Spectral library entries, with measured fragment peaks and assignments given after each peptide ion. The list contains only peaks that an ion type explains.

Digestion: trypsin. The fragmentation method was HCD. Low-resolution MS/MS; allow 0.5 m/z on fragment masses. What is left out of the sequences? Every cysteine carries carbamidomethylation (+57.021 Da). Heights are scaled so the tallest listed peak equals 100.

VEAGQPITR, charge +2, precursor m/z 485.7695
871.60|20 <y8>
743.53|16 <y7 M+1>
742.60|100 <y7>
725.45|6 <y7-NH3>
671.49|33 <y6>
654.50|4 <y6-NH3>
476.92|11 <p-H2O++>
389.30|4 <y3>
300.21|8 <b3>
276.19|6 <y2>
229.23|48 <b2>
201.22|48 <a2>
175.19|14 <y1>
157.17|4 <y1-H2O>
Certainty: 99%